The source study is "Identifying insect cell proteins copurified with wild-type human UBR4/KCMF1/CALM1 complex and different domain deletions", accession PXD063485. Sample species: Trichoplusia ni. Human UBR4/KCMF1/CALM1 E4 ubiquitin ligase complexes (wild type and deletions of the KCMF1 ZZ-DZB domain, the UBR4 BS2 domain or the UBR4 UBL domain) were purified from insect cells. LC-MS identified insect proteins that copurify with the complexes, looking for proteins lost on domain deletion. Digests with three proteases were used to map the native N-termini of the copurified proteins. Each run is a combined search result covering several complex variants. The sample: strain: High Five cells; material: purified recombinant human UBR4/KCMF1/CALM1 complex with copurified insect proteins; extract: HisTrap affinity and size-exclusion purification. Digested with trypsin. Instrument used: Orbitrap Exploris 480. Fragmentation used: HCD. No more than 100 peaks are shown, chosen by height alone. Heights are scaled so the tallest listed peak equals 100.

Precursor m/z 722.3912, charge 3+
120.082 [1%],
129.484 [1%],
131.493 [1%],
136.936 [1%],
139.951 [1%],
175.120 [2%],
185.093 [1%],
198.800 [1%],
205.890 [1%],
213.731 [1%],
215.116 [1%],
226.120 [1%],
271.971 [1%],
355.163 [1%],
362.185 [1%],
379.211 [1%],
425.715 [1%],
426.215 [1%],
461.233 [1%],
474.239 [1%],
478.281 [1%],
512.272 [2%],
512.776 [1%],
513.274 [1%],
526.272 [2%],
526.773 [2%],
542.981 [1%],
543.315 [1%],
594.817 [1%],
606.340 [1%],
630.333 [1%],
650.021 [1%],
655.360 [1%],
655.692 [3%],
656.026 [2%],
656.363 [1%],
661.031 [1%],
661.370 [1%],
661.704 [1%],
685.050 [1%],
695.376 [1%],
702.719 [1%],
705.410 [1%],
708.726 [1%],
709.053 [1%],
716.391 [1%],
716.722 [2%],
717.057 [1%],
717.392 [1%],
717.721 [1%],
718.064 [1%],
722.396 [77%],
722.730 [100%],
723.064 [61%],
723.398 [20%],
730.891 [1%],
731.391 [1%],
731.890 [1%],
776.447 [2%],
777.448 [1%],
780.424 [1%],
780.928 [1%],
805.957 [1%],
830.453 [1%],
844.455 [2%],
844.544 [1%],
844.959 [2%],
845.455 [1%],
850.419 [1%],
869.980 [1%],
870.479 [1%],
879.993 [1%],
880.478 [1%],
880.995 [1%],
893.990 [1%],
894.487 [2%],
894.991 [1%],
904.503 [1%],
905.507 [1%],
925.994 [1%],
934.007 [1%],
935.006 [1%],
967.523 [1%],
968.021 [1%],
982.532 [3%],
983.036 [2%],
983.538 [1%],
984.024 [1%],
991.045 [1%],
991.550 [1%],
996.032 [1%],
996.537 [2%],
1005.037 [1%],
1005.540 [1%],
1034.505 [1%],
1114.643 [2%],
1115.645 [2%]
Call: [Acetyl]-AAPQEARREPIQAVQVFGR (firm, 99%)
Modified residues: acetylation on the N-terminus
Molecular formula: C94H153N31O28
Error: +0.8 ppm
Share of listed intensity explained: 91%
Bonds covered: 10 of 18
Source protein: Small ribosomal subunit protein uS9 (LOC113500369, A0A7E5W8E1)
Residues: 2-20
Observed mass: 2164.152 Da
Order not fixed by the main ion series: A1-A2, P3-E9, P10-I11
Marked peaks: 175.120 = y1, 379.211 = y3, 478.281 = y4, 606.340 = y5, 705.410 = y6, 776.447 = y7, 904.503 = y8, 1114.643 = y10, 991.045 = y17^2+, 661.031 = y17^3+, 185.093 = b2, 526.272 = b9^2+, 695.376 = b12^2+, 730.891 = b13^2+, 780.424 = b14^2+, 844.455 = b15^2+, 893.990 = b16^2+, 967.523 = b17^2+, 996.032 = b18^2+, 215.116 = y2-NH3, 362.185 = y3-NH3, 869.980 = y15-NH3^2+, 934.007 = y16-NH3^2+, 982.532 = y17-NH3^2+, 1034.505 = b9-NH3, 716.391 = p-H2O^3+, 716.722 = p-NH3^3+, 722.396 = p^3+, 226.120 = internal PQ, 355.163 = internal PQE, 120.082 = imm. F, 526.773 = b9^2+ 13C, 661.370 = y17^3+ 13C, 661.704 = y17^3+ 13C2, 717.057 = p-NH3^3+ 13C, 717.392 = p-NH3^3+ 13C2, 717.721 = p-NH3^3+ 13C3, 722.730 = p^3+ 13C, 723.064 = p^3+ 13C2, 723.398 = p^3+ 13C3, 731.391 = b13^2+ 13C, 731.890 = b13^2+ 13C2, 777.448 = y7 13C, 780.928 = b14^2+ 13C, 844.959 = b15^2+ 13C, 845.455 = b15^2+ 13C2, 870.479 = y15-NH3^2+ 13C, 894.487 = b16^2+ 13C, 894.991 = b16^2+ 13C2, 905.507 = y8 13C, 968.021 = b17^2+ 13C, 983.036 = y17-NH3^2+ 13C, 983.538 = y17-NH3^2+ 13C2, 991.550 = y17^2+ 13C, 996.537 = b18^2+ 13C, 1115.645 = y10 13C